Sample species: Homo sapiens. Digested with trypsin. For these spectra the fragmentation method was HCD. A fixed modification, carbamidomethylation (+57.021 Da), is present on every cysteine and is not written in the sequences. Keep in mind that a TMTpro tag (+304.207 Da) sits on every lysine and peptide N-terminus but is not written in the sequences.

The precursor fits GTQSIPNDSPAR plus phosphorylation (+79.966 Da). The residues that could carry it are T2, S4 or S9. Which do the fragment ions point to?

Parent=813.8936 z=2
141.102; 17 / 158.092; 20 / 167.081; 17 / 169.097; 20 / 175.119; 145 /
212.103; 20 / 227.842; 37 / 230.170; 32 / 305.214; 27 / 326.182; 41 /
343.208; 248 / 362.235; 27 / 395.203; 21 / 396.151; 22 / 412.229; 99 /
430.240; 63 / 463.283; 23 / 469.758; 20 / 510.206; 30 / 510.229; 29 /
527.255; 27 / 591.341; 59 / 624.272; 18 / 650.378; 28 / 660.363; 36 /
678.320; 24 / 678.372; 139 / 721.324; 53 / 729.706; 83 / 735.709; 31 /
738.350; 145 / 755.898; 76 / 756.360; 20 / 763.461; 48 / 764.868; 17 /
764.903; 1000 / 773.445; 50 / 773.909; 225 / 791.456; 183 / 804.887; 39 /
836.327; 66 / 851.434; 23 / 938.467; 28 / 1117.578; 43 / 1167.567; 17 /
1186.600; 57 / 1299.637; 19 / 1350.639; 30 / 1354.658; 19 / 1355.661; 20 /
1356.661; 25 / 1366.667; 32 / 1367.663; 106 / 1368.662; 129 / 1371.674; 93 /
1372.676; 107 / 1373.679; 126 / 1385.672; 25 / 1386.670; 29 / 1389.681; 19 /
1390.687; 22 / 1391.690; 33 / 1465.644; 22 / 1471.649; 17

Compatible with b(4) at 678.372, b(5) at 791.456 and y(7) at 836.327: S9. Not compatible: S4. The evidence from b(4) at 678.372, b(5) at 791.456 and y(7) at 836.327 fits S9 and not T2. The modification resides on S9; written in full, GTQSIPNDS[Phospho]PAR.

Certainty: secure, 99%
Peak identities:
ion	m/z
precursor-H3PO4^2	764.903
y(3)	343.208
b(5)	791.456
y(7)-H3PO4	738.350
y(1)	175.119
b(4)	678.372
y(4)-H3PO4	412.229
y(7)	836.327
b(3)	591.341
b(9)-H3PO4	1186.600
b(5)-H2O	773.445
a(5)	763.461
b(8)	1117.578
y(3)-NH3	326.182
precursor-H2O^2	804.887
b(4)-H2O	660.363
y(4)	510.206
a(4)	650.378
y(9)-H3PO4	938.467
b(1)	362.235
y(5)-H3PO4	527.255
tag ion	305.214
y(8)-H3PO4	851.434
b(2)	463.283
y(1)-NH3	158.092
internal PA	169.097
internal PN	212.103
y(11)-H2O^2	624.272
y(11)-H3PO4	1167.567
internal PA-CO	141.102